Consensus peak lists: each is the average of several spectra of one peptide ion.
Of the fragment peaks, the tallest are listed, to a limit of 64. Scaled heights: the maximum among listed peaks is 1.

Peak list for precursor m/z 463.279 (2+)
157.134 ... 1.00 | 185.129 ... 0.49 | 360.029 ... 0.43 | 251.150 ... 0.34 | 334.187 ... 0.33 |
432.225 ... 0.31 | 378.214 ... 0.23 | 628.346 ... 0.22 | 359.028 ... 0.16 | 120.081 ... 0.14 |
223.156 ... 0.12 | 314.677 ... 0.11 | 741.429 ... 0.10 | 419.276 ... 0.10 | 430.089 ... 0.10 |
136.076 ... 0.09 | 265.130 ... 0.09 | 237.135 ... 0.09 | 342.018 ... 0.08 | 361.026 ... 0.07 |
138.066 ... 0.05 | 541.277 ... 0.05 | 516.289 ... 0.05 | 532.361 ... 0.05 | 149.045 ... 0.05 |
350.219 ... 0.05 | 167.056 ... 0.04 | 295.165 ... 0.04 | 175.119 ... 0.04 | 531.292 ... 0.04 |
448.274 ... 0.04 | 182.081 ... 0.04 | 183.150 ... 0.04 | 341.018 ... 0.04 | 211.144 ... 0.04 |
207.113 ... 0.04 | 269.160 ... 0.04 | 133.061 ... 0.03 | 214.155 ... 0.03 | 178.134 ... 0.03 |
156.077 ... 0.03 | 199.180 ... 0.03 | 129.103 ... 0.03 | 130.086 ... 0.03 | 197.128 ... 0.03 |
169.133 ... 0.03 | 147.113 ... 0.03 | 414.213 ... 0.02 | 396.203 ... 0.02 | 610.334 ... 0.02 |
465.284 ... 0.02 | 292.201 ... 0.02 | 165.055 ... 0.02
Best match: AILPVHLY (prob. 0.99)
Elemental formula: C46H72N10O10
Backbone bonds with an ion: 6 of 7
Labelled peaks: 136.076: Y immonium, 157.134: a2, 169.133: int(PV-CO), 182.081: y1, 183.150: int(LP-CO), 185.129: b2, 197.128: int(PV), 211.144: int(LP), 223.156: int(HL-CO), 237.135: int(VH), 251.150: int(HL), 295.165: y2, 314.677: y5++, 334.187: int(PVH), 350.219: int(VHL), 414.213: y3-H2O, 432.225: y3, 531.292: y4, 628.346: y5, 741.429: y6

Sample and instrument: Species of origin: Escherichia coli. Fragment ions were generated by HCD.